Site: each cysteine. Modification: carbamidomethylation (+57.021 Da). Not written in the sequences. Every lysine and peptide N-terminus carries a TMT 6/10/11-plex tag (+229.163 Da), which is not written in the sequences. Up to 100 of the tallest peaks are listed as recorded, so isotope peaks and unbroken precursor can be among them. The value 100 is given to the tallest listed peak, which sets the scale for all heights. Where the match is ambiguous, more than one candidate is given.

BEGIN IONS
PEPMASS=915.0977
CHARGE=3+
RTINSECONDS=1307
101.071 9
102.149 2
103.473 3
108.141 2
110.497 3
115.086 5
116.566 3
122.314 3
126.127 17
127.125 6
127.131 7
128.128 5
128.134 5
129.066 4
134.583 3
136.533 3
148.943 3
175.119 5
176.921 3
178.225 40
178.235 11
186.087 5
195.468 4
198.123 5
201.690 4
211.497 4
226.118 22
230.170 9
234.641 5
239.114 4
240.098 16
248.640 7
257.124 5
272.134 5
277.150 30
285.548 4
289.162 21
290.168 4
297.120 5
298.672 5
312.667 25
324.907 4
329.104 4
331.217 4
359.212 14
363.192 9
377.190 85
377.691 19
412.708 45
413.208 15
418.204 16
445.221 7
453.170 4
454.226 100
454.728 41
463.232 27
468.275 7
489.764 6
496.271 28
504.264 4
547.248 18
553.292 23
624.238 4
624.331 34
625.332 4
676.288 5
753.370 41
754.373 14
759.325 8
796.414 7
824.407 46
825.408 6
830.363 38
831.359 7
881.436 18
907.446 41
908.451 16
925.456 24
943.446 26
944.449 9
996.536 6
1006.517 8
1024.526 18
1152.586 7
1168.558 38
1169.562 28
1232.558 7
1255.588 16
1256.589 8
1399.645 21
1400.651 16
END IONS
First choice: EHGAEATVQQGSSPQLAM[Oxidation]EEENR 99%
Modifications: oxidation on M18
Molecular formula: C108[13C]4H180N33[15N]O44S
Explained intensity: 85%
Bond coverage: 15 of 22
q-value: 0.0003
Precursor neutral mass: 2742.271 Da
Residues the ladder does not order: Q10-S13, P14-M18
Peak labels: b7-H2O++ 454.226 | b5++ 377.190 | b6 824.407 | b6++ 412.708 | b7-H2O 907.446 | b7-H2O++ M+1 454.728 | b5 753.370 | y7-CH4SO 830.363 | y10-CH4SO 1168.558 | b4 624.331 | b3++ 277.150 | y10-CH4SO M+1 1169.562 | b2 496.271 | b7++ 463.232 | y8-CH4SO 943.446 | b4++ 312.667 | b7 925.456 | b3 553.292 | int(PQ) 226.118 | y13-CH4SO 1399.645 | y2 289.162 | b5++ M+1 377.691 | b8 1024.526 | y4 547.248 | reporter ion 126.127 | y13-CH4SO M+1 1400.651 | y11-CH4SO 1255.588 | b7-H2O M+1 908.451 | y3 418.204 | b6++ M+1 413.208 | b5 M+1 754.373 | b1 359.212 | Imm-Q 101.071 | whole tag 230.170 | y8-CH4SO M+1 944.449 | b8-H2O 1006.517 | y11-CH4SO M+1 1256.589 | y6-CH4SO 759.325 | y10 1232.558 | a2 468.275 | b9 1152.586 | b2++ 248.640 | a6 796.414 | y7-CH4SO M+1 831.359 | reporter ion 127.131 | b6 M+1 825.408 | a8 996.536 | reporter ion 127.125 | reporter ion 128.134 | int(PQ-CO) 198.123 | int(QG) 186.087 | y5 676.288 | int(QQ) 257.124 | y2-NH3 272.134 | reporter ion 128.128 | y1 175.119 | int(GA) 129.066 | y2 M+1 290.168 | b4 M+1 625.332 | a1 331.217

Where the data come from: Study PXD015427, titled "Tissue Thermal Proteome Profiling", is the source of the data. Organism: Rattus norvegicus. Thermal proteome profiling is applied to tissues from animals dosed with the histone deacetylase inhibitor panobinostat, and to whole blood, to map proteome-wide thermal stability and organ-specific target and off-target engagement. Samples heated across a temperature range are multiplexed with TMT10 labels, so each run holds several temperature points. Digested with trypsin. The mass spectrometer used was Q Exactive, with HCD as the fragmentation method.